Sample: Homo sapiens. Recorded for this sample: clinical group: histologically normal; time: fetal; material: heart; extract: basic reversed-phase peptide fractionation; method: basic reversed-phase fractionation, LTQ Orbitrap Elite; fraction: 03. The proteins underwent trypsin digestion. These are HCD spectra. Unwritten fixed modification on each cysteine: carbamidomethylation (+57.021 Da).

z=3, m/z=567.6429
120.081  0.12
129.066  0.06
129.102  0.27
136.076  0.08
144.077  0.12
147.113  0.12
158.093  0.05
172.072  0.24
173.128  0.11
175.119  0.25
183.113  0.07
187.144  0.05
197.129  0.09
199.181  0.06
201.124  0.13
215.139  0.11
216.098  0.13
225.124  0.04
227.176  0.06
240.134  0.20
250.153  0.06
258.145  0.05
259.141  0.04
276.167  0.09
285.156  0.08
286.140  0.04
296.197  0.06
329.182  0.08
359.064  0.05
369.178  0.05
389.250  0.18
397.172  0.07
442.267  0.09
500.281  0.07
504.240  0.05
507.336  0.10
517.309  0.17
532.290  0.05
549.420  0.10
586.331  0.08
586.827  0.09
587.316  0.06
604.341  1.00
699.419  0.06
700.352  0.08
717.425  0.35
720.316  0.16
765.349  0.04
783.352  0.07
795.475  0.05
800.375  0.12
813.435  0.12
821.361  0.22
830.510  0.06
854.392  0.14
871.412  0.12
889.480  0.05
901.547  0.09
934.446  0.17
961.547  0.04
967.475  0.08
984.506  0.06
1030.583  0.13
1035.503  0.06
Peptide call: [+43.0058]-QLEEKEALISQLTR
Assignment confidence: firm
Monoisotopic mass: 1699.9105 Da
Mass error: -2.1 ppm
Source protein: Myosin-6 (MYH6, P13533)
Residues: 1292-1305
Taxon: Homo sapiens
Neutral mass: 1699.907 Da
Stretches of unproven order: E3-K5
Peak identities:
120.081  0.12 = unknown
129.066  0.06 = unknown
129.102  0.27 = unknown
136.076  0.08 = unknown
144.077  0.12 = a1
147.113  0.12 = unknown
158.093  0.05 = y1-NH3
172.072  0.24 = b1
173.128  0.11 = int. IS-CO
175.119  0.25 = y1
183.113  0.07 = int. IS-H2O
187.144  0.05 = int. LT-CO
197.129  0.09 = int. LT-H2O
199.181  0.06 = int. LI-CO
201.124  0.13 = int. IS
215.139  0.11 = int. LT
216.098  0.13 = int. SQ
225.124  0.04 = unknown
227.176  0.06 = int. LI
240.134  0.20 = int. EK-H2O
250.153  0.06 = y4-H2O(2+)
258.145  0.05 = int. EK
259.141  0.04 = y2-NH3
276.167  0.09 = y2
285.156  0.08 = b2
286.140  0.04 = unknown
296.197  0.06 = unknown
329.182  0.08 = int. KEA
359.064  0.05 = unknown
369.178  0.05 = unknown
389.250  0.18 = y3
397.172  0.07 = b3-NH3
442.267  0.09 = y8-H2O(2+)
500.281  0.07 = y4-NH3
504.240  0.05 = unknown
507.336  0.10 = unknown
517.309  0.17 = y4
532.290  0.05 = unknown
549.420  0.10 = unknown
586.331  0.08 = y5-H2O
586.827  0.09 = unknown
587.316  0.06 = y5-NH3
604.341  1.00 = y5
699.419  0.06 = y6-H2O
700.352  0.08 = unknown
717.425  0.35 = y6
720.316  0.16 = unknown
765.349  0.04 = unknown
783.352  0.07 = b6-NH3
795.475  0.05 = unknown
800.375  0.12 = b6
813.435  0.12 = unknown
821.361  0.22 = unknown
830.510  0.06 = y7
854.392  0.14 = b7-NH3
871.412  0.12 = b7
889.480  0.05 = unknown
901.547  0.09 = y8
934.446  0.17 = unknown
961.547  0.04 = unknown
967.475  0.08 = b8-NH3
984.506  0.06 = b8
1030.583  0.13 = y9
1035.503  0.06 = unknown